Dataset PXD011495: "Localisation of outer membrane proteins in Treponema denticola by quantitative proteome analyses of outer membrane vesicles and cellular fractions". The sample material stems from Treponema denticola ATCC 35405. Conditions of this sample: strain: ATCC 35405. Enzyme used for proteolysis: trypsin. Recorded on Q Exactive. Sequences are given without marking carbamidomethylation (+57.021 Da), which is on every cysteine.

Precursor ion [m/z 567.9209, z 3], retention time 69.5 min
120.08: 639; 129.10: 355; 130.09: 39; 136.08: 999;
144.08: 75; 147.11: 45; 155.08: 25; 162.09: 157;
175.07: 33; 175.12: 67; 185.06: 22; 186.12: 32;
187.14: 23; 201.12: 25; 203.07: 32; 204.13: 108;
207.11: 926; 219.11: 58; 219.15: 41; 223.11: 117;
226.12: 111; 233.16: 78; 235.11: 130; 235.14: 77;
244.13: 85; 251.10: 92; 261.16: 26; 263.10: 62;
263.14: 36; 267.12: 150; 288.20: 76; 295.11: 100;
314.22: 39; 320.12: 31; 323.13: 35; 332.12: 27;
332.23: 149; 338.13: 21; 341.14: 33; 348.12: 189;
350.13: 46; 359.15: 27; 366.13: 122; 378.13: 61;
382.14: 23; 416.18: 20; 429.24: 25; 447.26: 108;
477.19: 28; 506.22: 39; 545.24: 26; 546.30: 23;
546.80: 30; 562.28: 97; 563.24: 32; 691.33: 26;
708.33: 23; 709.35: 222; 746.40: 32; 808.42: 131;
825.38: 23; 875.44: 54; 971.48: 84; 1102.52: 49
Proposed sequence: SFDSYMYVFDDKGK
Confidence in the match: confident
Mods: none
Precursor error: +1.0 ppm
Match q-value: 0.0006
Organism: Treponema denticola
Precursor neutral mass: 1700.741 Da
Annotation:
120.08: 639 <F immonium>; 129.10: 355 <y1-H2O>; 130.09: 39 <y1-NH3>; 136.08: 999 <Y immonium>;
144.08: 75 <?>; 147.11: 45 <y1>; 155.08: 25 <?>; 162.09: 157 <?>;
175.07: 33 <internal DS-CO>; 175.12: 67 <?>; 185.06: 22 <internal DS-H2O>; 186.12: 32 <y2-H2O>;
187.14: 23 <?>; 201.12: 25 <?>; 203.07: 32 <internal DS>; 204.13: 108 <y2>;
207.11: 926 <a2>; 219.11: 58 <?>; 219.15: 41 <?>; 223.11: 117 <internal SY-CO>;
226.12: 111 <?>; 233.16: 78 <?>; 235.11: 130 <b2>; 235.14: 77 <?>;
244.13: 85 <internal DK>; 251.10: 92 <internal SY>; 261.16: 26 <?>; 263.10: 62 <internal FD>;
263.14: 36 <?>; 267.12: 150 <internal YM-CO>; 288.20: 76 <?>; 295.11: 100 <internal YM>;
314.22: 39 <y3-H2O>; 320.12: 31 <?>; 323.13: 35 <?>; 332.12: 27 <b3-H2O>;
332.23: 149 <y3>; 338.13: 21 <?>; 341.14: 33 <?>; 348.12: 189 <internal DSY-H2O>;
350.13: 46 <b3>; 359.15: 27 <internal DDK>; 366.13: 122 <internal DSY>; 378.13: 61 <internal FDD>;
382.14: 23 <internal SYM>; 416.18: 20 <internal DDKG>; 429.24: 25 <y4-H2O>; 447.26: 108 <y4>;
477.19: 28 <internal VFDD>; 506.22: 39 <internal FDDK>; 545.24: 26 <?>; 546.30: 23 <?>;
546.80: 30 <?>; 562.28: 97 <y5>; 563.24: 32 <?>; 691.33: 26 <?>;
708.33: 23 <?>; 709.35: 222 <y6>; 746.40: 32 <?>; 808.42: 131 <y7>;
825.38: 23 <?>; 875.44: 54 <?>; 971.48: 84 <y8>; 1102.52: 49 <y9>